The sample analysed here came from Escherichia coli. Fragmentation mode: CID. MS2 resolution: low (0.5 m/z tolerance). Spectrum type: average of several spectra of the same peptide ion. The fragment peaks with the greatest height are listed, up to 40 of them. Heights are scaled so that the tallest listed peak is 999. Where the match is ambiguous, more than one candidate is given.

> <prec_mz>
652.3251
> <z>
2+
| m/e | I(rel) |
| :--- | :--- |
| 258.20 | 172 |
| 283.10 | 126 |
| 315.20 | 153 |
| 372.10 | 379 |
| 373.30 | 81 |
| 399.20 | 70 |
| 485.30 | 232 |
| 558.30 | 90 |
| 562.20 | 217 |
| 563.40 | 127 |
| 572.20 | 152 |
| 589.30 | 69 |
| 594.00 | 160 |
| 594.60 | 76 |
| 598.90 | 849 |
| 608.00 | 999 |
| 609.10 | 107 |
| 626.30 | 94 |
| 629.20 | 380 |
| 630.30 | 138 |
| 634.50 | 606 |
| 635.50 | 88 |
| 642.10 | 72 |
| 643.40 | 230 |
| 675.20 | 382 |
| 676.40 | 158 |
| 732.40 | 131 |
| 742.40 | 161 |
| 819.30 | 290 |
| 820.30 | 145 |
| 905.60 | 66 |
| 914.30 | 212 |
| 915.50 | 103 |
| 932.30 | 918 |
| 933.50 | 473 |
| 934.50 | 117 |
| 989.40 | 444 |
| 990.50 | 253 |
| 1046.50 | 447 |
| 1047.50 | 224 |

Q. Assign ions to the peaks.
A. {"258.20": "y3", "315.20": "y4", "372.10": "y5", "485.30": "y6", "572.20": "y7", "629.20": "y8", "742.40": "y9", "905.60": "y10", "399.20": "b4", "562.20": "b5", "675.20": "b6", "732.40": "b7", "819.30": "b8", "932.30": "b9", "989.40": "b10", "1046.50": "b11", "608.00": "b13^2+", "914.30": "b9-18", "643.40": "precursor-18^2+", "373.30": "y5 isotope", "630.30": "y8 isotope", "820.30": "b8 isotope", "990.50": "b10 isotope", "1047.50": "b11 isotope"}

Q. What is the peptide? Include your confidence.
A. HGGFYLGSIGGPAA
Probability correct: 99%
Competing matches: none

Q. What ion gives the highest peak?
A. m/z 608.00 is assigned as b13^2+, that is, the first 13 residues (HGGFYLGSIGGPA), charge 2+.